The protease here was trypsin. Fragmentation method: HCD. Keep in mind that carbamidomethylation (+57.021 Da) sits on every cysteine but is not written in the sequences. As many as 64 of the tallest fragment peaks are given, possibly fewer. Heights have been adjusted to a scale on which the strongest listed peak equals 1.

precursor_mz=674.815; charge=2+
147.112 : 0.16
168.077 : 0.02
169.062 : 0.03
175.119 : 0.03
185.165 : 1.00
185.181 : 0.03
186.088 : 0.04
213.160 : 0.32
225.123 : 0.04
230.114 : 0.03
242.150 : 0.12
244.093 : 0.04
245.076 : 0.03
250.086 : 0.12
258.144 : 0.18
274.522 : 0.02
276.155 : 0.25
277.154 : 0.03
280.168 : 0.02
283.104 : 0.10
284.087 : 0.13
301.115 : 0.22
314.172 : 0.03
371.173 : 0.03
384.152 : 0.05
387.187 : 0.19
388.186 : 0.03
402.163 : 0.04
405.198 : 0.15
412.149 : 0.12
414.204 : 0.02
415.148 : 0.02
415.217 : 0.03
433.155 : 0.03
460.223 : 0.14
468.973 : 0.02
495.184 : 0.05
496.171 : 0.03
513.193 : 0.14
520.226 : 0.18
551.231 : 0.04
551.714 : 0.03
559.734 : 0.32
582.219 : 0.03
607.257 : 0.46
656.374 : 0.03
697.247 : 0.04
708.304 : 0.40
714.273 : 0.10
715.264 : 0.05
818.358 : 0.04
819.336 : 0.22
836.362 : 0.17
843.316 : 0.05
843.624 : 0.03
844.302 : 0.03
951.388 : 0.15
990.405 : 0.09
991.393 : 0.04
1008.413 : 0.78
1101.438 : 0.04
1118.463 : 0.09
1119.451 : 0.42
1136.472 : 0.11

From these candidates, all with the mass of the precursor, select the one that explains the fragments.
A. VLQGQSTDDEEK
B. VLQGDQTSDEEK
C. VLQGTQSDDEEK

The peptide is VLQGDQTSDEEK (B).

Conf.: very strong, 99%
Labelled peaks:
ion	m/z
y1	147.112
a2	185.165
int QG	186.088
b2	213.160
int QT	230.114
int LQ	242.150
int DQ	244.093
int DE	245.076
y2-18	258.144
y2	276.155
int QGD	301.115
y3-18	387.187
int GDQT	402.163
y3	405.198
int TSDE	433.155
y4	520.226
y10-18^2	559.734
y5	607.257
y6	708.304
y7-18	818.358
y7-17	819.336
y7	836.362
y8	951.388
y9-18	990.405
y9-17	991.393
y9	1008.413
y10-18	1118.463
y10-17	1119.451
y10	1136.472